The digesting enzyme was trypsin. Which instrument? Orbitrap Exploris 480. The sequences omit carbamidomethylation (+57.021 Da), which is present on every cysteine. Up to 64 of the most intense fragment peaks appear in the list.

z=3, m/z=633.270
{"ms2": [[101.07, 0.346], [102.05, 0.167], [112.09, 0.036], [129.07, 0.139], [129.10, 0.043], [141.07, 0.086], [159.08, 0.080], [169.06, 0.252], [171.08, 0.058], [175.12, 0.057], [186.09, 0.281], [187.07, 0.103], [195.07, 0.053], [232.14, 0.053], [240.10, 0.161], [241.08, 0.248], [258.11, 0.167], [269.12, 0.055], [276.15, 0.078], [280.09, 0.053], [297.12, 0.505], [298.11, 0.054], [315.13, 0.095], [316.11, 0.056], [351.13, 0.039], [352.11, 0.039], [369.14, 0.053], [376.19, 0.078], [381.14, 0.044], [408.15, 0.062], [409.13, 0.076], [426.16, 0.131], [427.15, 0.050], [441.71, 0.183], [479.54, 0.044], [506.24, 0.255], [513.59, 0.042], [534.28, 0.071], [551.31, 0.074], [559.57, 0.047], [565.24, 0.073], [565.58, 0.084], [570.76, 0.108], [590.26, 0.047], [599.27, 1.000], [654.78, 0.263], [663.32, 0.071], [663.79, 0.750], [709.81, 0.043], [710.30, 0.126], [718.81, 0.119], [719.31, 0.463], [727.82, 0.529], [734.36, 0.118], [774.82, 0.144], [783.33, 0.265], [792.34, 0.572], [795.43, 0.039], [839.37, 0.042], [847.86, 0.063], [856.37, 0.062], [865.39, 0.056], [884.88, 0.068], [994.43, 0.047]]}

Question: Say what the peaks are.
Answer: 599.27 is y10(2+), 663.79 is y11(2+), 792.34 is y13(2+), 727.82 is y12(2+), 297.12 is b3-H2O, 719.31 is y12-NH3(2+), 101.07 is imm Q, 186.09 is int. GQ, 783.33 is y13-H2O(2+), 654.78 is y11-H2O(2+), 506.24 is y8(2+), 169.06 is b2-H2O, 441.71 is y7(2+), 258.11 is int. QE, 102.05 is a1, 240.10 is int. QE-H2O, 426.16 is b4-H2O, 718.81 is y12-H2O(2+), 734.36 is y6-NH3, 570.76 is y9(2+), 187.07 is b2, 315.13 is b3, 159.08 is a2, 276.15 is y4(2+), 376.19 is y6(2+), 551.31 is y4, 534.28 is y4-NH3, 663.32 is y5-NH3, 884.88 is y15(2+), 847.86 is y14-NH3(2+), 856.37 is y14(2+), 175.12 is y1, 316.11 is int. EGE, 865.39 is y7-NH3, 298.11 is b3-NH3, 232.14 is y2, 590.26 is y10-H2O(2+), 994.43 is y8-NH3, 112.09 is imm R-NH3

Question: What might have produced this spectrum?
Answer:
- EGQEQEGEEMAEYRGR, firm

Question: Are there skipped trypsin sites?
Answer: The enzyme failed to cut after R14, giving a count of 1.

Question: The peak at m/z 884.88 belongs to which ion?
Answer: That peak, m/z 884.88, is y15(2+): the last 15 residues (GQEQEGEEMAEYRGR), charge 2+.

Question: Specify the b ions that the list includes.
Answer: b2 and b3.

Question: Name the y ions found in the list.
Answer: y1, y2, y4, y6, y7, y8, y9, y10, y11, y12, y13, y14 and y15.